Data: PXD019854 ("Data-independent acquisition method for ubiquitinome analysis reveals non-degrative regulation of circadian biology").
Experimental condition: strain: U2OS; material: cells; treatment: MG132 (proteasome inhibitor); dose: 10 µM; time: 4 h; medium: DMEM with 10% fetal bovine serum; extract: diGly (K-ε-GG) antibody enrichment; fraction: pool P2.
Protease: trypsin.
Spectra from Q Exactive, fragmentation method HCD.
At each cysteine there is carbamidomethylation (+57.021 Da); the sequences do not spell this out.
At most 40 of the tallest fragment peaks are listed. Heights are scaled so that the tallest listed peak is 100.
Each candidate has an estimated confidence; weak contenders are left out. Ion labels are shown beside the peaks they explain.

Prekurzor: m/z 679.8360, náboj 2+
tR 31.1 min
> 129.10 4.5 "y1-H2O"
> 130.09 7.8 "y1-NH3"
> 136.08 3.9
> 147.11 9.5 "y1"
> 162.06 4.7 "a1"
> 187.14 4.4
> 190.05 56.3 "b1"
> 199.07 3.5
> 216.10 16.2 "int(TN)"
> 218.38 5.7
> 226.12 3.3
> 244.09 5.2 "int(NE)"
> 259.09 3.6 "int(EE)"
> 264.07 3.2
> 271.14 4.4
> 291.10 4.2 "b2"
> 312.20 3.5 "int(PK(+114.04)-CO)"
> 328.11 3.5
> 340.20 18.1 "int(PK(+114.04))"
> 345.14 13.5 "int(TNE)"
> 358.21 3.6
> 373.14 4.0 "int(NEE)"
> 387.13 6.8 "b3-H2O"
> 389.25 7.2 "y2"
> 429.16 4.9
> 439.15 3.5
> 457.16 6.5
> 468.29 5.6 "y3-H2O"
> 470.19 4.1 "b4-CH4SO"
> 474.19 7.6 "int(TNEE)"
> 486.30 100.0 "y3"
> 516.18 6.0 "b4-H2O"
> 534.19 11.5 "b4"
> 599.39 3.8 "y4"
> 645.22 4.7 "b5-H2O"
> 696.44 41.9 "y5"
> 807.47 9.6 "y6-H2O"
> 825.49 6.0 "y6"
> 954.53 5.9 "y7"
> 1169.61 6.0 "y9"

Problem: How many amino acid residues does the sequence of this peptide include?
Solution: 10 amino acid residues.

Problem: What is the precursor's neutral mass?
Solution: Multiplying (m/z − 1.00728) by 2 gives a neutral mass of 1357.657 Da.

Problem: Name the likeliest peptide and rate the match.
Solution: (+42.01)-M(+15.99)TNEEPLPK(+114.04)K
Estimated probability: 0.99

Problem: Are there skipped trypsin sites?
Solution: No missed sites.

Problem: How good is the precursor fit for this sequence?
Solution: Calc. m/z 679.8347, error +2.0 ppm.

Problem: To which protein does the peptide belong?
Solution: Pre-mRNA-splicing regulator WTAP (WTAP, Q15007), residues 1 to 10.